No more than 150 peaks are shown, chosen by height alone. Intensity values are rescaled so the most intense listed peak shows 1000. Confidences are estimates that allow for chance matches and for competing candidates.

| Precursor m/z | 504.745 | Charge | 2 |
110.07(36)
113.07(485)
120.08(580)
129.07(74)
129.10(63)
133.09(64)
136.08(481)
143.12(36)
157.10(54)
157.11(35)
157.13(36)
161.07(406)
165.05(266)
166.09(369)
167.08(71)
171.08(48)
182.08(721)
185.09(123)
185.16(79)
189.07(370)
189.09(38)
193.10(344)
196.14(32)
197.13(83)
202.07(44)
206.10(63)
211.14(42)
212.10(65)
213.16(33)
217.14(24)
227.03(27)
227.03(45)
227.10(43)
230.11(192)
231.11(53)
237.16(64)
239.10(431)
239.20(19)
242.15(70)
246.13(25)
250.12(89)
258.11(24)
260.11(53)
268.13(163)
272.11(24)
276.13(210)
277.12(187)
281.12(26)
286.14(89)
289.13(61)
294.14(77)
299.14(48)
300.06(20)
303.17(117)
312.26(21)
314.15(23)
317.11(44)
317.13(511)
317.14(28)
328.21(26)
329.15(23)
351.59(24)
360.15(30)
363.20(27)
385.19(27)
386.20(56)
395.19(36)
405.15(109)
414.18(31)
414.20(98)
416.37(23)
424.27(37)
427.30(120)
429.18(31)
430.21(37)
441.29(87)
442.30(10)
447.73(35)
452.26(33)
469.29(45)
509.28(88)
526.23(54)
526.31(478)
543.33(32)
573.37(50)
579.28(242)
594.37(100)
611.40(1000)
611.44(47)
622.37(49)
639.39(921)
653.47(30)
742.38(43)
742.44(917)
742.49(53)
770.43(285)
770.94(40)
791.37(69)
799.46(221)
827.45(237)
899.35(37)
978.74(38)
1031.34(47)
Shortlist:
1. GMQIPSTQF (99%)
Elemental formula: C44H69N11O14S
Theoretical neutral mass: 1007.4746 Da
Explained intensity: 25%
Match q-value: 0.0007
Species: Homo sapiens
Precursor neutral mass: 1007.475 Da
Peak annotations: 166.09 is y1, 294.14 is y2, 395.19 is y3, 579.28 is y5, 189.07 is b2, 317.13 is b3, 430.21 is b4, 276.13 is y2-H2O, 277.12 is y2-NH3, 161.07 is a2, 289.13 is a3, 268.13 is int(PST-H2O), 286.14 is int(PST), 299.14 is int(STQ-H2O), 317.14 is int(STQ), 414.20 is int(PSTQ), 120.08 is imm(F)
Probable co-eluting peptide: RQAIGLMGY (2+, m/z 504.77): 182.08 is y1, 239.10 is y2, 469.29 is b4, 526.31 is b5, 639.39 is b6, 770.43 is b7, 827.45 is b8

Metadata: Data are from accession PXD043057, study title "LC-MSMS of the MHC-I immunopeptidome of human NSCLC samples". The material is from Homo sapiens. Sample details: material: lung tumor tissue; clinical group: non-small cell lung carcinoma; extract: MHC class I immunoprecipitation (W6/32), eluted peptides. The analysis was done without digesting the sample with a protease. Instrument used: orbitrap.